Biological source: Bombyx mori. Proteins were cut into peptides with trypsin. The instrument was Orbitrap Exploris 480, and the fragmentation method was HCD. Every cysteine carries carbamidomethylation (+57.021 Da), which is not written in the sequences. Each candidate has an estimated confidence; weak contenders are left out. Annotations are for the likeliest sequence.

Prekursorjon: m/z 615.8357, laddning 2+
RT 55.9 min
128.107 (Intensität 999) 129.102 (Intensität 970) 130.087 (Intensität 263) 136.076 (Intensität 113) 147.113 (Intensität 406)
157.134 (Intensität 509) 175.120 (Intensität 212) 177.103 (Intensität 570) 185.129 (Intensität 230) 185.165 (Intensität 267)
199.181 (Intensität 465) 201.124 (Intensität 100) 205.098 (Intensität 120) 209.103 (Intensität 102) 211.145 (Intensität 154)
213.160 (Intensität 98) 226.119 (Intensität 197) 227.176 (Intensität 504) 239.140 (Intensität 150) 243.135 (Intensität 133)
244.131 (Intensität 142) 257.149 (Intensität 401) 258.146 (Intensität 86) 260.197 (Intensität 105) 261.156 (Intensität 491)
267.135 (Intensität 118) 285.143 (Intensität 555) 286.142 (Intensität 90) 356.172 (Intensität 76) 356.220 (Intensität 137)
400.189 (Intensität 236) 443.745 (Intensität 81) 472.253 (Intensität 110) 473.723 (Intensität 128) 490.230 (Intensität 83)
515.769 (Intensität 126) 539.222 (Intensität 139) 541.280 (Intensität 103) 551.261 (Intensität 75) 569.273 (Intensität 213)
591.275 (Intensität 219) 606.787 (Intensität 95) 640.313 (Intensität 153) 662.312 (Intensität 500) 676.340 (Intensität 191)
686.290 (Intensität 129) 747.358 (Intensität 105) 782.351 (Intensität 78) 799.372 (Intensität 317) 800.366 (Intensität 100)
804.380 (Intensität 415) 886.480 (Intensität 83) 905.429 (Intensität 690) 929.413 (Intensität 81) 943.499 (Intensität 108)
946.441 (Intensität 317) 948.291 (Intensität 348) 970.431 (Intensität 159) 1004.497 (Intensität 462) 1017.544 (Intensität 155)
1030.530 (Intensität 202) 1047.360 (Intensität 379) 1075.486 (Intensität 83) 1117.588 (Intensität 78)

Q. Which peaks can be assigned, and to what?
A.
175.12 y1
199.18 a2
227.18 b2
747.36 y7
804.38 y8
905.43 y9
1004.50 y10
1117.59 y11

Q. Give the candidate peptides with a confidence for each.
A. ILVTGGCQGIGR (confidence 99%)

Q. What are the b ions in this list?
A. b2.

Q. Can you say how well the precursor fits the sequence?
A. The m/z should be 615.8348 in theory, so the error is +1.5 ppm.

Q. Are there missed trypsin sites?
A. None.

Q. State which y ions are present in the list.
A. y1, y7, y8, y9, y10 and y11.